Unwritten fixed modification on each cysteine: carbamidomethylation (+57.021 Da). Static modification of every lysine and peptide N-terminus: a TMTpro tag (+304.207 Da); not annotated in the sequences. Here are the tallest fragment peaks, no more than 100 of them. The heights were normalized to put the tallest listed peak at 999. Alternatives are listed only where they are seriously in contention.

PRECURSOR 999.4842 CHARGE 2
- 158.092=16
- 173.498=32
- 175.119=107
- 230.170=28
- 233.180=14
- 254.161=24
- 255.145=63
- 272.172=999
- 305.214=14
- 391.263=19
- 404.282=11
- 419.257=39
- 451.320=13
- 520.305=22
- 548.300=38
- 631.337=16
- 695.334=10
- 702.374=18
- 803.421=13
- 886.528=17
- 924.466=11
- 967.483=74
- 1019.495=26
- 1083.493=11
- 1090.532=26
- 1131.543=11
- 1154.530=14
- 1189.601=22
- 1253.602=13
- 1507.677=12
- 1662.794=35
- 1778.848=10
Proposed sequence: NEM[+15.9949]ATSEAVMGLGDPR, 99%
Calculated monoisotopic mass: 1996.9519 Da; Mass error: +1.0 ppm; Intensity explained: 92%; Bonds covered: 9 of 15; Source protein: Gamma-aminobutyric acid receptor subunit beta-2 (Gabrb2, P63138); Position in protein: 375-390; Neutral mass: 1996.954 Da
Explained peaks:
- y2, 272.172
- y1, 175.119
- precursor-CH4SO++, 967.483
- y2-NH3, 255.145
- b1, 419.257
- b2, 548.300
- b14-CH4SO, 1662.794
- b7-CH4SO, 1019.495
- b8-CH4SO, 1090.532
- y2-H2O, 254.161
- b9-CH4SO, 1189.601
- a2, 520.305
- a1, 391.263
- b4-CH4SO, 702.374
- y1-NH3, 158.092
- b3-CH4SO, 631.337
- whole tag, 305.214
- b8, 1154.530
- b9, 1253.602
- b5-CH4SO, 803.421
- y11, 1131.543
- b7, 1083.493
- b3, 695.334

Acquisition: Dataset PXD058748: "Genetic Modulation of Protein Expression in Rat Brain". Sample source (organism): Rattus norvegicus. The sample: material: whole brain. Protein digestion was performed with trypsin. MS/MS on Orbitrap Fusion, fragmentation by HCD.